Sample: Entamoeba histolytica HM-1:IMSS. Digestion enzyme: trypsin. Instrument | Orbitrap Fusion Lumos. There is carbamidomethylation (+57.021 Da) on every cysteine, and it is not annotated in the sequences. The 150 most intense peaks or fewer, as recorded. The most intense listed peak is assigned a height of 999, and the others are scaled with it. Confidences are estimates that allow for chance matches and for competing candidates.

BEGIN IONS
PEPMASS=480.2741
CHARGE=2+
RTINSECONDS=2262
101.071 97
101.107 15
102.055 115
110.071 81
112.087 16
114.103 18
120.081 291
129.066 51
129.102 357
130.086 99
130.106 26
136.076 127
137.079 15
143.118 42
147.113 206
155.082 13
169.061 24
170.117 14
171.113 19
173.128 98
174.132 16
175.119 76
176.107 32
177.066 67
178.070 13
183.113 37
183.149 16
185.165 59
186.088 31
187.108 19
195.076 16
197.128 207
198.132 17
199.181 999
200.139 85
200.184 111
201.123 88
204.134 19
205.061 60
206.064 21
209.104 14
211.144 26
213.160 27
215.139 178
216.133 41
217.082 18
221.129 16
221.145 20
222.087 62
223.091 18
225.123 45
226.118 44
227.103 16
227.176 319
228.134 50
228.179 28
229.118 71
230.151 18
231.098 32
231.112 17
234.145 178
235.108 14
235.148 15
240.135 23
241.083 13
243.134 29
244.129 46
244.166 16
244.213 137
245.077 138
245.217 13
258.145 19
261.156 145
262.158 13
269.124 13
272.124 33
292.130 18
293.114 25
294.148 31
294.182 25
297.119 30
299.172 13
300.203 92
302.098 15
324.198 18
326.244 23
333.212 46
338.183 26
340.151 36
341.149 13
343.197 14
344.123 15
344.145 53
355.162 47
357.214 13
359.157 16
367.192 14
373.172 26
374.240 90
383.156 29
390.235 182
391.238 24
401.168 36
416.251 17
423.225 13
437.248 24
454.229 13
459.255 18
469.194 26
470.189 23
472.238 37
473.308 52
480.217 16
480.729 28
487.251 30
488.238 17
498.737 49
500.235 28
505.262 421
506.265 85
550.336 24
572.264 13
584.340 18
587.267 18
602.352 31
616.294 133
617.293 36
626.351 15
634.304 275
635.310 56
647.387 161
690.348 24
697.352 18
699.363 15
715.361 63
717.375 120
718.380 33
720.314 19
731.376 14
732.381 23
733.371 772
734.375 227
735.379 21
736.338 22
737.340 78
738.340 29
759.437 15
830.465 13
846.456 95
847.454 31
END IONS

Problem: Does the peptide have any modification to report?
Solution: Yes: deamidation on N5.

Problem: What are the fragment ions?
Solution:
- y1 +K, 147.113
- y2 +S, 234.145
- y3 +V, 333.212
- y4 +G, 390.235
- y5 +N[Deamidated], 505.262
- y6 +E, 634.304
- y7 +V, 733.371
- y7²⁺, 367.192
- y8 +I, 846.456
- b2 +LI, 227.176
- b3 +V, 326.244
- y1-H2O, 129.102
- y1-NH3, 130.086
- y2-H2O, 216.133
- y4-NH3²⁺, 187.108
- y5-H2O, 487.251
- y5-NH3, 488.238
- y5-H2O²⁺, 244.129
- y6-H2O, 616.294
- y7-H2O, 715.361
- a2, 199.181
- int. IV-CO, 185.165
- int. VE-CO, 201.123
- int. IV, 213.160
- int. EN[Deamidated]-CO, 217.082
- int. VE, 229.118
- int. EN[Deamidated], 245.077
- int. N[Deamidated]GV, 272.124
- int. EN[Deamidated]G, 302.098
- int. VEN[Deamidated], 344.145
- int. N[Deamidated]GVS, 359.157
- int. VEN[Deamidated]G, 401.168
- imm(K), 101.107
- imm(E), 102.055
- y1-H2O iso1, 130.106
- a2 iso1, 200.184
- b2 iso1, 228.179
- y2 iso1, 235.148
- y4 iso1, 391.238
- y5 iso1, 506.265
- y6-H2O iso1, 617.293
- y6 iso1, 635.310
- y7 iso1, 734.375
- y7 iso2, 735.379
- y8 iso1, 847.454

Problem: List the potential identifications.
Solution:
1) LIVEN[Deamidated]GVSK	0.99

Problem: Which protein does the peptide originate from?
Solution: Ubiquitin-activating enzyme, putative (EHI_020270, C4M7T9), residues 641 to 649.